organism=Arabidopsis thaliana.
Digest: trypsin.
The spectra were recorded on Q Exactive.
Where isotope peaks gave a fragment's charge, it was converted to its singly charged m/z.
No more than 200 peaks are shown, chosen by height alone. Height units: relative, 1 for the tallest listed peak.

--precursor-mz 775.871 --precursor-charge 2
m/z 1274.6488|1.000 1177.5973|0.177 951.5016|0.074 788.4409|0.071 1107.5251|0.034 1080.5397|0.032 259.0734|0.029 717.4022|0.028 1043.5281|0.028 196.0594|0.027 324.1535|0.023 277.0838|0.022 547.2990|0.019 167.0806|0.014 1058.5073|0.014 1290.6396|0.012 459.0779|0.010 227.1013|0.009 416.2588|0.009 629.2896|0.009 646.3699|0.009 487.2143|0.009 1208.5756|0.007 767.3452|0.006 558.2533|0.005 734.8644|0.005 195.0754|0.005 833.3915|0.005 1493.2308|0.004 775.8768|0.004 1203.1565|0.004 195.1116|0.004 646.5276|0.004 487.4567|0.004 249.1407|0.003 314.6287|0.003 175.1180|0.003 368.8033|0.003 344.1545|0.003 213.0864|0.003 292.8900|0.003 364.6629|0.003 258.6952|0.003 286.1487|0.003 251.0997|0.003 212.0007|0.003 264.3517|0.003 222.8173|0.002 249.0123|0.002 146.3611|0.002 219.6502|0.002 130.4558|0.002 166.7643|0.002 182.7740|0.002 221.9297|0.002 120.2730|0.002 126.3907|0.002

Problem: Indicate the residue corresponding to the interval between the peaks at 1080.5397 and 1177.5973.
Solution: Observed difference: 97.0576. Matching residue: proline (P). Residue mass: 97.0528.

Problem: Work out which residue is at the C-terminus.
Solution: Arginine, symbol R.

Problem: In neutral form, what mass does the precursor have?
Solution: It comes to 1549.727 Da, via (m/z − 1.00728) × 2.

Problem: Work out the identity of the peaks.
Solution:
y1+	175.1180
y3+	416.2588
y4+	547.2990
y5+	646.3699
y6+	717.4022
y7+	788.4409
y8+	951.5016
y9+	1080.5397
y10+	1177.5973
y11+	1274.6488
b2+	277.0838
y2-NH3+	286.1487
b2-CH4SO+	213.0864
b2-H2O+	259.0734
PP internal	195.1116
PE internal	227.1013
PPE internal	324.1535
PPEY internal	487.2143
PPEYA internal	558.2533
PPEYAA internal	629.2896

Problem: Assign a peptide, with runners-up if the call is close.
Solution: EM(+15.99)PPEYAAVMIQR, 0.99

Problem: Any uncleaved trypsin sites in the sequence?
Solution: Missed cleavages: none.

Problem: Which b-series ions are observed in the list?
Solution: b2.

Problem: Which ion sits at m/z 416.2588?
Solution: That's y3+ at m/z 416.2588, in other words the last 3 residues (IQR), charge 1+.